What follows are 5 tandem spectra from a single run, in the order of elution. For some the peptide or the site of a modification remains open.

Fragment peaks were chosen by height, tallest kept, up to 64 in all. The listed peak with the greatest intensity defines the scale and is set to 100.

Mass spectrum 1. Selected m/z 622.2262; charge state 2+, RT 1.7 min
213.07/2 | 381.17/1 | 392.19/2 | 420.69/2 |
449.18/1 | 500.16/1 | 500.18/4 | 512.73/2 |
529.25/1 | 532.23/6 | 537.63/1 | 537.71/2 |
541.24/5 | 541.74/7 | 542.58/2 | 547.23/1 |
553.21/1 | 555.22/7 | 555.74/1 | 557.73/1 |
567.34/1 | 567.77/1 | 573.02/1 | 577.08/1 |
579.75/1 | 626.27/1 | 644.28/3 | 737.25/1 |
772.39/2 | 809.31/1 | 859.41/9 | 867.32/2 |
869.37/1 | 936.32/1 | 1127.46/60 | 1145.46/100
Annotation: -
Top hit: none found

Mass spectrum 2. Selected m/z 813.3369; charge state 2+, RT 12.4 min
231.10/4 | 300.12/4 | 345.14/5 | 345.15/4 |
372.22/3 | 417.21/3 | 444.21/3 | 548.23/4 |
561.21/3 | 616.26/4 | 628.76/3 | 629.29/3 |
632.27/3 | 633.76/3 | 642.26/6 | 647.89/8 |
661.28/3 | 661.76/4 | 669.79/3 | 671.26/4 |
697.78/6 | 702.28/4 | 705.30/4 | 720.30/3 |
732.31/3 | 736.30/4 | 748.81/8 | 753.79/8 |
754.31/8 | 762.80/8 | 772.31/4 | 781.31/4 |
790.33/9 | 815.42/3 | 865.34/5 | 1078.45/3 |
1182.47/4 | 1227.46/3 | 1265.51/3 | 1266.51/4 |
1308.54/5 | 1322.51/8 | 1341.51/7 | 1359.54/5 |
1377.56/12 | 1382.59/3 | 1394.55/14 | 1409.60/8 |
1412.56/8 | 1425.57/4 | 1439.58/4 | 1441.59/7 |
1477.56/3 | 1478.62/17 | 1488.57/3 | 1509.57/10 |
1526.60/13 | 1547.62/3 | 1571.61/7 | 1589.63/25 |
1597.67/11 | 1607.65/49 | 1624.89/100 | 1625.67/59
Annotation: -
Top hit: unassigned

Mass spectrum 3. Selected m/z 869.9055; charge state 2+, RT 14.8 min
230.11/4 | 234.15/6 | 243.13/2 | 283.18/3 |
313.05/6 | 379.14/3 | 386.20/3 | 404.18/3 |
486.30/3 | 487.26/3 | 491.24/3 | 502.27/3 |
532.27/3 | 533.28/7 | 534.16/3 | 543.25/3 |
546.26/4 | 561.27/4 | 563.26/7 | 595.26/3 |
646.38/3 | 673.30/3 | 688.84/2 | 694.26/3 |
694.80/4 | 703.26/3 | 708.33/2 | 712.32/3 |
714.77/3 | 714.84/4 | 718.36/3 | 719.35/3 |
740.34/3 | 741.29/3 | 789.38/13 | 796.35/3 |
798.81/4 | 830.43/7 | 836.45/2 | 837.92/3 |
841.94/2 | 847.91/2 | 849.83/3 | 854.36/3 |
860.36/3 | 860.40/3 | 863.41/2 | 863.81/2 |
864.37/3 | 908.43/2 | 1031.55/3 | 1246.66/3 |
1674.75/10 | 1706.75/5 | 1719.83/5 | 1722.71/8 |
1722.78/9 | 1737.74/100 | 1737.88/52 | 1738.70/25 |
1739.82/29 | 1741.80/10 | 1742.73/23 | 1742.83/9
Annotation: -
Top hit: no reliable match

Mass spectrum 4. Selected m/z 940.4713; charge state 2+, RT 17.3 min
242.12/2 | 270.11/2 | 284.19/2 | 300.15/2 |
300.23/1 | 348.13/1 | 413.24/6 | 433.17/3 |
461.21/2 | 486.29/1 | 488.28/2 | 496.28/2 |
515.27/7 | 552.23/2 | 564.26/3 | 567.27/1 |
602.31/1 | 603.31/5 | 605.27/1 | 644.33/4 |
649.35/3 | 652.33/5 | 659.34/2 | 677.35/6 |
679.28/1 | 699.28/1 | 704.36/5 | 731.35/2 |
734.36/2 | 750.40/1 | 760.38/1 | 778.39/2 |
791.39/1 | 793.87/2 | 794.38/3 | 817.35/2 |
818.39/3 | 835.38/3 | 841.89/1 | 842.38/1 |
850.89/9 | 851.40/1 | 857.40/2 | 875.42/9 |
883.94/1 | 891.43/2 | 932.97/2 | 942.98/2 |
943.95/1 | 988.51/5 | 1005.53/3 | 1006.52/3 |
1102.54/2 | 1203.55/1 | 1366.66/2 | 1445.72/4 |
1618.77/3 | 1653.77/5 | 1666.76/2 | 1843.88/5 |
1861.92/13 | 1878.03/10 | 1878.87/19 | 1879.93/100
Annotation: -
Top hit: no confident match

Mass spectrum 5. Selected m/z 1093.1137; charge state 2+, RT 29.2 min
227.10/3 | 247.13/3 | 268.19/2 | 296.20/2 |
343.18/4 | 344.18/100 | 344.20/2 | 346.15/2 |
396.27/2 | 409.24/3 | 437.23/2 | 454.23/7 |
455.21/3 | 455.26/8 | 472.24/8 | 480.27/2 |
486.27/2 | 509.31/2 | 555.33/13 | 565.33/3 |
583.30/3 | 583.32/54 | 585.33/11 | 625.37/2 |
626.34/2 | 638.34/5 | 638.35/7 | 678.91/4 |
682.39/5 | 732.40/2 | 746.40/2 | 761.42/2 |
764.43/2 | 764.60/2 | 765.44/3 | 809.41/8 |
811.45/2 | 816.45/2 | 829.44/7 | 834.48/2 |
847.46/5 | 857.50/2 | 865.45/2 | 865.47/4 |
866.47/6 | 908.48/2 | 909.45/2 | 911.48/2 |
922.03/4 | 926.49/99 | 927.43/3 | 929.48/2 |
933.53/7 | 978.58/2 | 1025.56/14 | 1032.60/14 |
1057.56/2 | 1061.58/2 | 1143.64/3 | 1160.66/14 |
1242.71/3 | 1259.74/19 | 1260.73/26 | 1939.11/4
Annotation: 585.33 = y10++ | 682.39 = b6 | 1242.71 = b11
Top hit: RNLVAQGYLRAFAHGEILR isolated at M+1 25%; IIPMKEEAIAGITFRTIPGK 25%; none of these 50%
The fragments do not clearly separate these candidates.

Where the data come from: Organism(s): Akkermansia muciniphila ATCC BAA-835. The sample: strain: ATCC BAA-835; treatment: monoculture; medium: BHI base medium; material: cell pellet; time: 24 h. The digesting enzyme was trypsin. The mass spectrometer was timsTOF Pro.